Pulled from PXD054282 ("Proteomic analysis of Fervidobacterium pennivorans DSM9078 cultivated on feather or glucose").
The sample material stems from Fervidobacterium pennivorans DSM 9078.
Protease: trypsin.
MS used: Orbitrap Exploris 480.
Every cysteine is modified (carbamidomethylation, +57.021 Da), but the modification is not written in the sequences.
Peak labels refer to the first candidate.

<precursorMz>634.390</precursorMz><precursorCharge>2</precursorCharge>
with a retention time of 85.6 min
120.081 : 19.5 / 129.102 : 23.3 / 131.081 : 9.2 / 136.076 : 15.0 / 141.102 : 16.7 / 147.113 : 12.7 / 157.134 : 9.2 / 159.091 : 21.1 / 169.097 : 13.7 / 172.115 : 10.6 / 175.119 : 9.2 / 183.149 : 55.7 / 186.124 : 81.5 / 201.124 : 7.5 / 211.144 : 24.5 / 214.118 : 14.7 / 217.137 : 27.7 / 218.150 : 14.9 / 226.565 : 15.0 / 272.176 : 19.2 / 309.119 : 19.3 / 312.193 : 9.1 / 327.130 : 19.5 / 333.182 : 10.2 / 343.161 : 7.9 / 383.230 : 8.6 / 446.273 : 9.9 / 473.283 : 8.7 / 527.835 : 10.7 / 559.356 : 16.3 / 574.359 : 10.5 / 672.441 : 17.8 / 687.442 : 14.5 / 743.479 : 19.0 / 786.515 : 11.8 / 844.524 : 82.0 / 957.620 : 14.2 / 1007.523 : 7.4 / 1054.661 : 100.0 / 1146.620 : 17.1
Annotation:
175.12	y1
183.15	int PI-CO
186.12	a2
211.14	int PI
214.12	b2
312.19	int PIT
383.23	int PITA
446.27	y4
527.84	y10^2
559.36	y5
672.44	y6
743.48	y7
844.52	y8
1054.66	y10
Matches:
- NVPITALILASR - 99%
Mods: none
Intensity explained: 55%
Cleavages seen: 7 of 11
Protein: RND superfamily exporter (Ferpe_0484, H9UAS9)
Residues: 458-469
Taxon: Fervidobacterium pennivorans
Stretches of unproven order: N1-V2, P3-I4, L9-S11